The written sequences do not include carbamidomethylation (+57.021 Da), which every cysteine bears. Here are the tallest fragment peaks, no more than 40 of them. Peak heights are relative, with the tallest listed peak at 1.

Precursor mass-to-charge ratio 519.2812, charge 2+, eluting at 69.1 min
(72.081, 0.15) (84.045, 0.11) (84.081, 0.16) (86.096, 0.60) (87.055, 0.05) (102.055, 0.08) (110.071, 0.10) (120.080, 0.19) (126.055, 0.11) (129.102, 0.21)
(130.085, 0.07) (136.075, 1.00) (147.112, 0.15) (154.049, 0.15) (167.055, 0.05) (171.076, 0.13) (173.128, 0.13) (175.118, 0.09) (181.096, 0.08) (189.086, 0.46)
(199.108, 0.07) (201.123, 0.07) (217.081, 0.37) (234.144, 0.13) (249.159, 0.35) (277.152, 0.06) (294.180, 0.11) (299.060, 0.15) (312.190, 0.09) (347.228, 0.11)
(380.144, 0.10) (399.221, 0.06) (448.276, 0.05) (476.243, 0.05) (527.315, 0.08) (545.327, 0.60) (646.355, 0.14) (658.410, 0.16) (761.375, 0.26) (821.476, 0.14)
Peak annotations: 147.112: y1 | 234.144: y2 | 347.228: y3 | 448.276: y4 | 545.327: y5 | 658.410: y6 | 821.476: y7 | 217.081: b2 | 380.144: b3 | 129.102: y1-H2O | 130.085: y1-NH3 | 527.315: y5-H2O | 189.086: a2 | 173.128: internal LS-CO | 181.096: internal PT-H2O | 199.108: internal PT | 201.123: internal LS | 249.159: internal YL-CO | 277.152: internal YL | 294.180: internal LPT-H2O | 312.190: internal LPT | 399.221: internal PTLS | 84.045: imm. E-H2O | 84.081: imm. K-NH3 | 86.096: imm. L/I | 102.055: imm. E | 136.075: imm. Y
Proposed peptide: SEYLPTLSK
Probability: 0.99
Modified residues: none; Molecular formula: C47H76N10O16; Matched intensity: 78%; Measured neutral mass: 1036.548 Da; Order not fixed by the main ion series: S1-E2

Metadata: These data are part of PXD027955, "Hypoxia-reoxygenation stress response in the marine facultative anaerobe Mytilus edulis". The sample was obtained from Mytilus edulis. Experimental condition: material: digestive gland mitochondria; extract: phosphoprotein enrichment; treatment: hypoxia-reoxygenation (10 min anoxia, 15 min reoxygenation). Digestion protease: trypsin. Spectra were acquired on Q Exactive.